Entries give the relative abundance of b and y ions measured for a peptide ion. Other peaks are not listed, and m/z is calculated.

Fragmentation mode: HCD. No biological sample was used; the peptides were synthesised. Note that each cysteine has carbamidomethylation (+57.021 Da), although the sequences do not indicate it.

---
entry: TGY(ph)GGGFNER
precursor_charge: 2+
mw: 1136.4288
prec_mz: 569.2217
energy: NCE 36
MZ: [159.076, 175.119, 304.162, 402.106, 418.204, 459.128, 490.187, 518.698, 565.273, 622.294, 679.316, 736.337, 979.367, 1036.388]
height: [20, 13, 6, 11, 10, 3, 1, 4, 8, 17, 29, 100, 26, 13]
ann: ["b2", "y1", "y2", "b3", "y3", "b4", "y8^2", "y9^2", "y4", "y5", "y6", "y7", "y8", "y9"]

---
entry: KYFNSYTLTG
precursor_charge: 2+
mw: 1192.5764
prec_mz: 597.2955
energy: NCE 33
MZ: [177.087, 290.171, 292.166, 439.234, 452.714, 554.282, 559.779, 640.309, 641.314, 803.372, 904.420, 1017.504]
height: [100, 3, 2, 9, 11, 2, 6, 20, 3, 18, 40, 28]
ann: ["y2", "y3", "b2", "b3", "b7^2", "y5", "b9^2", "b5", "y6", "b6", "b7", "b8"]

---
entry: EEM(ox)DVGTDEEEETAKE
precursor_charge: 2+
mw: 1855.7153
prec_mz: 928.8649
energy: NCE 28
MZ: [259.092, 276.155, 347.193, 406.128, 448.240, 521.155, 577.283, 620.223, 668.791, 677.245, 706.325, 778.292, 799.822, 835.368, 893.319, 964.411, 1079.438, 1180.485, 1237.507, 1336.575, 1451.602, 1598.637]
height: [8, 24, 15, 11, 23, 19, 14, 18, 1, 2, 10, 2, 7, 7, 1, 8, 14, 13, 100, 11, 11, 1]
ann: ["b2", "y2", "y3", "b3", "y4", "b4", "y5", "b5", "y12^2", "b6", "y6", "b7", "y14^2", "y7", "b8", "y8", "y9", "y10", "y11", "y12", "y13", "y14"]

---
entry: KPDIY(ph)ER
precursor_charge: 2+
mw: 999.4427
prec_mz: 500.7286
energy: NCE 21
MZ: [175.119, 226.155, 341.182, 436.681, 454.266, 547.191, 660.275, 775.302, 826.338, 872.355]
height: [18, 85, 10, 37, 3, 7, 16, 100, 12, 58]
ann: ["y1", "b2", "b3", "y6^2", "b4", "y3", "y4", "y5", "b6", "y6"]